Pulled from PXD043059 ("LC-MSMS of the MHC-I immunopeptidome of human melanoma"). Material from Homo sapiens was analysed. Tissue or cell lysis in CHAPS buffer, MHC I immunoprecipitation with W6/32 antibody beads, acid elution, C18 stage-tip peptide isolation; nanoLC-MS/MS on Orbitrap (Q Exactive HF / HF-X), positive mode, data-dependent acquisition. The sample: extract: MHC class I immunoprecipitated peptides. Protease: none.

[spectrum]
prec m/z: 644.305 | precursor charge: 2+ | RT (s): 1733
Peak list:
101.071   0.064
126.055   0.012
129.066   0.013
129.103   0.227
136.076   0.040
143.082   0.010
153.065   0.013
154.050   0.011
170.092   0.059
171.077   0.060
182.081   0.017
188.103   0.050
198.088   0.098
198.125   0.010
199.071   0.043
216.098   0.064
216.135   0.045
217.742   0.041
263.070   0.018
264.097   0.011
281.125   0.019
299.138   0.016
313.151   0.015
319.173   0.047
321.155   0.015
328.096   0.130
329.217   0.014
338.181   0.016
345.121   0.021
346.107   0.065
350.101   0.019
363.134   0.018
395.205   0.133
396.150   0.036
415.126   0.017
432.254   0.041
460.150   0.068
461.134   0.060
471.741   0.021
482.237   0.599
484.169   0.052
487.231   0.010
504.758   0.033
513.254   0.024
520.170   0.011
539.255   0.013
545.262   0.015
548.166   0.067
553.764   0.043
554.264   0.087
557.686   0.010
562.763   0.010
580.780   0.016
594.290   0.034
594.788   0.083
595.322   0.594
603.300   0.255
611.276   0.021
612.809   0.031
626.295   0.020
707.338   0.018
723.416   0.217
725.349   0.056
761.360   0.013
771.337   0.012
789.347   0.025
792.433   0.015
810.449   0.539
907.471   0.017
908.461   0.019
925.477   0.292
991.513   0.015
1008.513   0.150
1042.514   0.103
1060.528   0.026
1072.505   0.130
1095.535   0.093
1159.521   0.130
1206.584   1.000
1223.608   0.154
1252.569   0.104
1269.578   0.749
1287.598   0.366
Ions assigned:
ion	m/z
y4	482.237
y5	595.322
y7	810.449
precursor	1287.598
y8	925.477
y6	723.416
y9-CH4SO	1008.513
y3	395.205
y9	1072.505
b2-H2O	198.088
b4-H2O	460.150
b5-NH3	548.166
b3-NH3	346.107
a1	101.071
b2	216.098
b4-NH3	461.134
a2	188.103
int SK	216.135
b10++	553.764
b2-NH3	199.071
imm. Y	136.076
b7-NH3	789.347
b3-H2O	345.121
int SM[+15.9949]D	350.101
b3	363.134
int M[+15.9949]D	263.070
y8-H2O	907.471
y1	182.081
y2	338.181
b3-CH4SO	299.138
y7-H2O	792.433
y2-NH3	321.155
int SKL	329.217
int SK-H2O	198.125
Likeliest peptide: QSM[+15.9949]DSKLSGRY
Conf.: 99%
Formula: C52H86N16O20S
Calculated monoisotopic mass: 1286.5925 Da
Explained intensity: 50%
Cleavages seen: 9 of 10
Protein: Small acidic protein (SMAP, O00193)
Species: Homo sapiens
Order not shown by the fragments: Q1-S2